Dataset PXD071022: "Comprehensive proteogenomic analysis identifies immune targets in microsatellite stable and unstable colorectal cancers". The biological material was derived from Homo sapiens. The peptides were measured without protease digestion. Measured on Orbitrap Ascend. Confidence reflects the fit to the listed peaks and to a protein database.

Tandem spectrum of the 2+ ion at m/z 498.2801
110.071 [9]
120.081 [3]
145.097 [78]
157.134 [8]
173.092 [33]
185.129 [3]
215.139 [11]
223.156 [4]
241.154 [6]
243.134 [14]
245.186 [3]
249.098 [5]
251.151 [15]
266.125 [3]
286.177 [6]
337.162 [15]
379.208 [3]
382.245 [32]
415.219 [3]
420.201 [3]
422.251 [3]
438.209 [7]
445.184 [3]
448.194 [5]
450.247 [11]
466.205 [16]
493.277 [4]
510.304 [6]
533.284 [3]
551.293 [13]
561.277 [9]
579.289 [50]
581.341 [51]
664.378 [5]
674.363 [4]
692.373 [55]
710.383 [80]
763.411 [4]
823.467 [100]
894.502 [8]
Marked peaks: y2 245.186, y3 382.245, y4 510.304, y5 581.341, y6 710.383, y7 823.467, y8 894.502, b2 173.092, b3 286.177, b4 415.219, y4-NH3 493.277, y6-H2O 692.373, a2 145.097, int. AI-CO 157.134, int. AI 185.129, int. IE-CO 215.139, int. HL-CO 223.156, int. IE 243.134, int. HL 251.151, int. QH 266.125, int. AQH 337.162, int. QHL 379.208, int. AQHL 450.247, int. EAQH 466.205, immonium H 110.071
Putative peptide: TAIEAQHLL, very strong, 99%
Modified residues: none | Molecular formula: C44H74N12O14 | Calculated monoisotopic mass: 994.5447 Da | Backbone bonds with an ion: 7 of 8 | Protein match: Glycogen [starch] synthase, muscle (GYS1, P13807) | Taxon: Homo sapiens | Measured neutral mass: 994.546 Da | Residues the ladder does not order: none